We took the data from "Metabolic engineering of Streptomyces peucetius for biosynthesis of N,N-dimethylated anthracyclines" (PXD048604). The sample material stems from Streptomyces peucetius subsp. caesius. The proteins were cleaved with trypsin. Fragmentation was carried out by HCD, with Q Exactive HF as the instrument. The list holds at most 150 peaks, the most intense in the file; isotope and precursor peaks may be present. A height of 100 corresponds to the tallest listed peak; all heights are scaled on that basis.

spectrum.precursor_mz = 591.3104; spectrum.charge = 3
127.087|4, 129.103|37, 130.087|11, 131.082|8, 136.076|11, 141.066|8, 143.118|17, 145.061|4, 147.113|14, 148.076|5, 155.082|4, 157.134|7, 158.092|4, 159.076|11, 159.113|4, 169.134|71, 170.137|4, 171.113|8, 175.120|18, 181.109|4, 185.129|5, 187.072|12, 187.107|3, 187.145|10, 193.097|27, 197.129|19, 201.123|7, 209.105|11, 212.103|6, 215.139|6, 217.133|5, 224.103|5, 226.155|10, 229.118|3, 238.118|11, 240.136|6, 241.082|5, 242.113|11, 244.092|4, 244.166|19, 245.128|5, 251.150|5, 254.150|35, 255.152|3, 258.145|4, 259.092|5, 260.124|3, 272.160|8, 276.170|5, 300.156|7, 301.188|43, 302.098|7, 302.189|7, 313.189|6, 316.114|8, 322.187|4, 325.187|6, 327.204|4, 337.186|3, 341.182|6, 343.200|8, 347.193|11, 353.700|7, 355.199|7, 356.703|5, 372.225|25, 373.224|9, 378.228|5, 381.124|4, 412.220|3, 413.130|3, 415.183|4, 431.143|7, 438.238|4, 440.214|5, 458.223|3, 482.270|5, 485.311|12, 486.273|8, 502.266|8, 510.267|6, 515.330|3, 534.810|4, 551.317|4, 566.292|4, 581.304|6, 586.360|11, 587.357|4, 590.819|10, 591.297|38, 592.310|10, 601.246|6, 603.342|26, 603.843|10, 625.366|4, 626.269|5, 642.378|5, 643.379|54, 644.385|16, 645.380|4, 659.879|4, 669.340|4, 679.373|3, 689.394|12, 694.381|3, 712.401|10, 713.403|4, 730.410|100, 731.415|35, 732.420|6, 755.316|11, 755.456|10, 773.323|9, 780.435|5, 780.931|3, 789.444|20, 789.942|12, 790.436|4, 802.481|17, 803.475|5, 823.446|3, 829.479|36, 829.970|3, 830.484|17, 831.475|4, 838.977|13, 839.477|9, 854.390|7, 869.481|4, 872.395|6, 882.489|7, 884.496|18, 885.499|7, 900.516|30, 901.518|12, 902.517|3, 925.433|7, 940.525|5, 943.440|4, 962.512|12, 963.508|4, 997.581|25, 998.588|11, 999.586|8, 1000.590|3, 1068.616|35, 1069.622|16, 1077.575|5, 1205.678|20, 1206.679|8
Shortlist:
* GTLADGEEVAVSGTLAGPK | 99%
PTMs: none
Chemical formula: C75H126N20O29
Monoisotopic mass: 1770.9000 Da
Bond coverage: 15 of 18
Precursor neutral mass: 1770.909 Da
Order taken from the database: G1-T2, G6-E8
Ion assignments:
y8: 730.410
y7: 643.379
y3: 301.188
y1-H2O: 129.103
y9: 829.479
y8 M+1: 731.415
b3-H2O: 254.150
y10: 900.516
y4: 372.225
y2: 244.166
internal TL-H2O: 197.129
y9 M+1: 830.484
internal VA-CO: 143.118
y7 M+1: 644.385
y1: 147.113
internal AD: 187.072
y10 M+1: 901.518
y5: 485.311
b2: 159.076
y6: 586.360
b8-H2O: 755.316
y1-NH3: 130.087
internal TL-CO: 187.145
y2-H2O: 226.155
y8-H2O: 712.401
b8: 773.323
a2: 131.082
b3: 272.160
b2-H2O: 141.066
internal GEE: 316.114
b4: 343.200
internal VA: 171.113
internal DGEE: 431.143
b9-H2O: 854.390
y3 M+1: 302.189
internal EV-CO: 201.123
y4-NH3: 355.199
internal DGE: 302.098
internal LAD: 300.156
b10-H2O: 925.433
internal LA-CO: 157.134
y8 M+2: 732.420
b9: 872.395
internal AVS-H2O: 240.136
b4-H2O: 325.187
y7-H2O^2: 313.189
internal TL: 215.139
internal LA: 185.129
internal EE: 259.092
b5-H2O: 440.214
y8-H2O^2: 356.703
internal EE-H2O: 241.082
b10: 943.440
y7-H2O: 625.366
internal AVS: 258.145
internal ADG: 244.092
internal GP-CO: 127.087
y8-H2O M+1: 713.403
internal SG: 145.061
internal VS-CO: 159.113
internal GEEV: 415.183
y6 M+1: 587.357
internal GP: 155.082
b5: 458.223
b3-H2O M+1: 255.152
internal VS: 187.107
y10 M+2: 902.517
internal EV: 229.118